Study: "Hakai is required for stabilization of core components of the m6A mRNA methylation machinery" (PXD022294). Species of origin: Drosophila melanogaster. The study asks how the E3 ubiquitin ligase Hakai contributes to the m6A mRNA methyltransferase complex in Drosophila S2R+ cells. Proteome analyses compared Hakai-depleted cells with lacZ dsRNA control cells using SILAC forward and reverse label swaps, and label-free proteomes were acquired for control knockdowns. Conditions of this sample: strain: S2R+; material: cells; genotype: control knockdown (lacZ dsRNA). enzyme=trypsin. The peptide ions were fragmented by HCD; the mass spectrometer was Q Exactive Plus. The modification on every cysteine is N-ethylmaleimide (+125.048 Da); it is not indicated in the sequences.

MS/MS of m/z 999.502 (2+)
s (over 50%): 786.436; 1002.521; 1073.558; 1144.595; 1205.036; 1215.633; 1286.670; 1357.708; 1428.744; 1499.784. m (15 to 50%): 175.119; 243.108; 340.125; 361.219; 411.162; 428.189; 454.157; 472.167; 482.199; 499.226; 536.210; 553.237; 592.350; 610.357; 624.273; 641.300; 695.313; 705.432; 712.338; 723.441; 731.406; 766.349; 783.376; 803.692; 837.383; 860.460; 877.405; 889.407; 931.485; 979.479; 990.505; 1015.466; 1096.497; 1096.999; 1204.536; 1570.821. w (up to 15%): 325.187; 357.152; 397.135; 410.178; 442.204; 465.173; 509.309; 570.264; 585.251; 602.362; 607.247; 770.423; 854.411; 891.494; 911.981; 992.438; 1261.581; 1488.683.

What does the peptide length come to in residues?
Number of residues: 21.

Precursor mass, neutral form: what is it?
Mass (neutral) 1996.989 Da, computed as (m/z − 1.00728) × 2.

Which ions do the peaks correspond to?
y1 175.119, y3 361.219, y5 602.362, y6 731.406, y8 931.485, y9 1002.521, y10 1073.558, y11 1144.595, y12 1215.633, y13 1286.670, y14 1357.708, y15 1428.744, y16 1499.784, y17 1570.821, b2 243.108, b3 357.152, b4 428.189, b5 499.226, b6 570.264, b7 641.300, b8 712.338, b9 783.376, b10 854.411, b3-NH3 340.125, b4-H2O 410.178, b4-NH3 411.162, b5-NH3 482.199, b6-NH3 553.237, b7-NH3 624.273, b8-NH3 695.313, b9-NH3 766.349, b10-NH3 837.383, prec-H2O^2 990.505

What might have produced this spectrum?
{"QNNAAAAAAAAAAAEEQISVR": "99%"}

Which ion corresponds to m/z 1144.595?
m/z: 1144.595 | Ion: y11 | Description: the last 11 residues (AAAAEEQISVR), charge 1+

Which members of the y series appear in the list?
y1, y3, y5, y6, y8, y9, y10, y11, y12, y13, y14, y15, y16 and y17.

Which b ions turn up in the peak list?
b2, b3, b4, b5, b6, b7, b8, b9 and b10.